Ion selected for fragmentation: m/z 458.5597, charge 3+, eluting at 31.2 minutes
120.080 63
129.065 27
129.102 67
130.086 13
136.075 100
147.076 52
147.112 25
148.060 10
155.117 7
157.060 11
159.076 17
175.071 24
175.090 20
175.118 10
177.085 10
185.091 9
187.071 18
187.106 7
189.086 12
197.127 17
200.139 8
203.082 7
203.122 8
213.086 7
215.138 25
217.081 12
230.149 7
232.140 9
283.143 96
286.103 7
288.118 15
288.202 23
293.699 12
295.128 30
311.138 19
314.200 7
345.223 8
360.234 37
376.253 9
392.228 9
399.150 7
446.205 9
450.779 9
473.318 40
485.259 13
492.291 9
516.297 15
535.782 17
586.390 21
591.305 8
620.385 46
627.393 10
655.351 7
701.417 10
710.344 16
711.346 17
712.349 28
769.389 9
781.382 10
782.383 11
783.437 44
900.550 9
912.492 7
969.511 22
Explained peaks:
147.112	y1 +K
360.234	y3 +GR
473.318	y4 +I
620.385	y5 +F
392.228	y6^2 +Y
912.492	y7 +E
969.511	y8 +G
485.259	y8^2
535.782	y9^2 +T
175.071	b2 +SS
129.102	y1-H2O
130.086	y1-NH3
157.060	b2-H2O
286.103	b3-H2O
147.076	a2
159.076	int(TG)
187.071	int(GE)
189.086	int(SE-CO)
217.081	int(SE)
283.143	int(YF-CO)
288.118	int(ETG)
311.138	int(YF)
120.080	imm F
136.075	imm Y
Ranking:
#1 SSETGEYFIGRK - very strong, 99%
PTMs: none | Calculated mass: 1372.6623 Da | Precursor mass error: -3.7 ppm | Cleavages seen: 9 of 11 | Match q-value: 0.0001 | Taxon: Fervidobacterium pennivorans | Residues the ladder does not order: G10-R11

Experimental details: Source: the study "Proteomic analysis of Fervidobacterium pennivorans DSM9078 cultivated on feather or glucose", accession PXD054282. The biological material was derived from Fervidobacterium pennivorans DSM 9078. Recorded for this sample: strain: DSM 9078; genome: CP003260. The protease here was trypsin. Spectra from Orbitrap Exploris 480.